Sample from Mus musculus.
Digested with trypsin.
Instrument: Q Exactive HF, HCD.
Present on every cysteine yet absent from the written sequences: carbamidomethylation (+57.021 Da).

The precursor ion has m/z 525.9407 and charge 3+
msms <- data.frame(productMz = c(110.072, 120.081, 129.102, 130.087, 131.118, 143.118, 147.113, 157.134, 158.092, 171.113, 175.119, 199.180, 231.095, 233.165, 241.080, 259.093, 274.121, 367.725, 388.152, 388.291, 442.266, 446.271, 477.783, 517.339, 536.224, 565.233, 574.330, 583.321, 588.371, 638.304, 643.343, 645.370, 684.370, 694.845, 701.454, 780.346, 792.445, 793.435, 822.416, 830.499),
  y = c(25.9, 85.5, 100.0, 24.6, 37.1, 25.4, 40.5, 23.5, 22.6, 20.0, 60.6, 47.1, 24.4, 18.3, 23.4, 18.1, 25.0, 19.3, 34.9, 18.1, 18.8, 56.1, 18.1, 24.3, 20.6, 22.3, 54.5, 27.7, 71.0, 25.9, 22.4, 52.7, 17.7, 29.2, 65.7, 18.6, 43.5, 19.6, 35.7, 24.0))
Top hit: LCQENTELAEKLK
Probability correct: 99%
Mods: only the fixed ones
Molecular formula: C66H114N18O24S
Calculated monoisotopic mass: 1574.7974 Da
Error: +1.8 ppm
Bond coverage: 7 of 12
Protein's organism: Mus musculus
Stretches of unproven order: L1-C2, Q3-T6, K11-L12
Peak assignments:
- y1-H2O, 129.102
- y5, 588.371
- y6, 701.454
- y1, 147.113
- b2, 274.121
- y1-NH3, 130.087
- y4, 517.339
- y7, 830.499
- int. LAEK, 442.266
- y3, 388.291